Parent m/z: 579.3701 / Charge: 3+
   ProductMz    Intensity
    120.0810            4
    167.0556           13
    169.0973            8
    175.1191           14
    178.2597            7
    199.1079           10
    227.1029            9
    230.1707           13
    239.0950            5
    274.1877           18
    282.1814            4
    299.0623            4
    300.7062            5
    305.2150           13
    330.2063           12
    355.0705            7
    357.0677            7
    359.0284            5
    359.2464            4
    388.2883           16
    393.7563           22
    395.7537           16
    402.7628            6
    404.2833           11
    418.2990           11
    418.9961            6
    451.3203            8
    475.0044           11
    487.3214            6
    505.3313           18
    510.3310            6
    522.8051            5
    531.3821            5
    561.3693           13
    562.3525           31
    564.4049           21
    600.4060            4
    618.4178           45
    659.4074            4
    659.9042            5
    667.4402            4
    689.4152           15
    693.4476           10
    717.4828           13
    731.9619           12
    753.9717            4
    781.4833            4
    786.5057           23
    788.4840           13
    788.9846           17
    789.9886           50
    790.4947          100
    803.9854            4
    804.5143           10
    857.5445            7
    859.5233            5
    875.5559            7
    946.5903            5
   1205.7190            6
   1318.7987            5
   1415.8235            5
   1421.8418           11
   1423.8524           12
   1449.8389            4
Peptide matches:
1. (tmtpro)-LIGELAK(tmtpro)EVR (prob. 90%)
PTMs: a TMTpro tag on the N-terminus and a TMTpro tag on K7
Elemental formula: C66[13C]14H140N16[15N]4O21
Intensity explained: 13%
Backbone bonds with an ion: 6 of 9
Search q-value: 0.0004
Precursor neutral mass: 1735.088 Da
Assignments: y2 = 274.1877; y1 = 175.1191; tag ion = 305.2150; b8^2+ = 731.9619; b1 = 418.2990; y8 = 1205.7190; y6^2+ = 510.3310; y9^2+ = 659.9042; y9 = 1318.7987; b2 = 531.3821; b7^2+ = 667.4402

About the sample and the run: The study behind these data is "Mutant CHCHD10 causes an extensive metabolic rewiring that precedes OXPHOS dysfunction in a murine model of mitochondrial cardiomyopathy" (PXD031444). Sample source (organism): Mus musculus. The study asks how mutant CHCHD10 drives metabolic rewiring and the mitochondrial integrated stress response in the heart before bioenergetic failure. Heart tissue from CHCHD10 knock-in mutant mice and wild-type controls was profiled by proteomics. Recorded for this sample: material: heart. The peptides result from digestion with trypsin. Setup: Orbitrap Fusion Lumos, HCD.